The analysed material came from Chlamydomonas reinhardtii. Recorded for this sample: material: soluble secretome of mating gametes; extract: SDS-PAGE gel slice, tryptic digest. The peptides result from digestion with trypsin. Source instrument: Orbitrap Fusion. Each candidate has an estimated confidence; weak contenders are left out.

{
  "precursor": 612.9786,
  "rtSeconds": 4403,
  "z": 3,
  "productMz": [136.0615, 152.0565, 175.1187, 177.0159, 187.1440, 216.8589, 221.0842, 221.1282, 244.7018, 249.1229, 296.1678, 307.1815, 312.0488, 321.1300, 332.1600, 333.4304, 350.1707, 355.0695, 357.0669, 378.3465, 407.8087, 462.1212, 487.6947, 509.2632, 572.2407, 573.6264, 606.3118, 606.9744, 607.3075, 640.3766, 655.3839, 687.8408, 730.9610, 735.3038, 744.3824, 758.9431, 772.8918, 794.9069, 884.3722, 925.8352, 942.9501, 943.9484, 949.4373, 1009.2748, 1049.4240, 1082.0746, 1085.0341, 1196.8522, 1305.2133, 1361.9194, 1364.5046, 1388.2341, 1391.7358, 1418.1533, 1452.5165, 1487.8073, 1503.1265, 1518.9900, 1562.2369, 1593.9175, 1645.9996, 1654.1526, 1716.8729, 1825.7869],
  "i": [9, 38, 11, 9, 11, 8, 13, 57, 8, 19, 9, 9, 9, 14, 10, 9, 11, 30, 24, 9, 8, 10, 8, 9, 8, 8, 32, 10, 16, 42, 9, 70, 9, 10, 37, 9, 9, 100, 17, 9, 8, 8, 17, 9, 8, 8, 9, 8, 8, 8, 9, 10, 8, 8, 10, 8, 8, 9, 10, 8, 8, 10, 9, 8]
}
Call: TFTIYGNERDPGLTPR
Confidence: 0.90
Next best: none close
Calculated mass: 1835.9166 Da; Mass error: -1.4 ppm; Share of listed intensity explained: 43%; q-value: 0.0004; Precursor neutral mass: 1835.914 Da; Order not fixed by the main ion series: T1-F2, G6-D10, P11-P15
Fragment annotation:
| m/z | ion |
|---|---|
| 794.91 | y14 2+ |
| 687.84 | y12 2+ |
| 221.13 | a2 |
| 640.38 | y6 |
| 744.38 | y13 2+ |
| 606.31 | y11 2+ |
| 249.12 | b2 |
| 607.31 | prec-NH3 3+ |
| 175.12 | y1 |
| 350.17 | b3 |
| 606.97 | prec-H2O 3+ |
| 332.16 | b3-H2O |